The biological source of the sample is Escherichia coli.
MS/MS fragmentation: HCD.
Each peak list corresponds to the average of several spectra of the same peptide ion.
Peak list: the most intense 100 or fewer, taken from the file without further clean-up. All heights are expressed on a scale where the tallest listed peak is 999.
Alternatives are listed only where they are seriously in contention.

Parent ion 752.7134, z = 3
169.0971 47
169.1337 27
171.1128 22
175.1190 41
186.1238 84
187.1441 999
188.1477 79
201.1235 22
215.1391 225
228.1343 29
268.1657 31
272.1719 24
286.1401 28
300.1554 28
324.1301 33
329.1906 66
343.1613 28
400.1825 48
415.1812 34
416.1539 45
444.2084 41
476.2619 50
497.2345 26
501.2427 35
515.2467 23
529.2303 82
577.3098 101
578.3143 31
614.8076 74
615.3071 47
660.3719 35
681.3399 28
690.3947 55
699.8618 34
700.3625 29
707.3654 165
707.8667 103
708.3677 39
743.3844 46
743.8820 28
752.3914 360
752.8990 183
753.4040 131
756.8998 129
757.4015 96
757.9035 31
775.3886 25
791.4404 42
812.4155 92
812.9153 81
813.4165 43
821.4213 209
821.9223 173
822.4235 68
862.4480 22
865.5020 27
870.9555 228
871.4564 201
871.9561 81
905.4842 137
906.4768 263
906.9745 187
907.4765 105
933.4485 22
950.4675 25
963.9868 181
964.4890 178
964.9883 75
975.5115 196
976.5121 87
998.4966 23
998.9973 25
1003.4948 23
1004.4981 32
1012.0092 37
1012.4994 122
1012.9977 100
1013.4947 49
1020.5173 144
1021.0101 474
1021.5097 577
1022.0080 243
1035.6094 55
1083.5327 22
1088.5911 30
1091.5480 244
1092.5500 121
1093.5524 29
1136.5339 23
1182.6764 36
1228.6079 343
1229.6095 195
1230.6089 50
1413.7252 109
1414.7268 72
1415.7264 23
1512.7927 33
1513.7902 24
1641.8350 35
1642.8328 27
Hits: {"TLNDAVEVK(cm)HADNTLTFGPR": "high, 99%"}
Molecular formula: C97H154N28O34 | Calculated mass: 2255.1182 Da | Intensity explained: 37% | Taxon: Escherichia coli | Order not fixed by the main ion series: T1-L2, N3-D4, V6-K9, F17-G18
Peaks accounted for: 171.1128 (int. AV); 175.1190 (y1); 187.1441 (a2); 188.1477 (a2 isotope); 215.1391 (b2); 228.1343 (int. LN); 272.1719 (y2); 286.1401 (int. DAV); 300.1554 (int. AVE); 324.1301 (int. HAD); 343.1613 (int. LND); 400.1825 (int. NDAV); 415.1812 (int. DAVE); 444.2084 (b4); 476.2619 (y4); 497.2345 (b5-H2O); 515.2467 (b5); 577.3098 (y5); 578.3143 (y5 isotope); 614.8076 (y11 2+); 615.3071 (y11 2+ isotope); 681.3399 (y18 3+); 690.3947 (y6); 791.4404 (y7); 862.4480 (y15-H2O 2+); 905.4842 (y8); 1012.4994 (y18-H2O 2+); 1012.9977 (y18-H2O 2+ isotope); 1013.4947 (y18-H2O 2+ 2nd isotope); 1020.5173 (y9); 1091.5480 (y10); 1092.5500 (y10 isotope); 1093.5524 (y10 2nd isotope); 1228.6079 (y11); 1229.6095 (y11 isotope); 1230.6089 (y11 2nd isotope)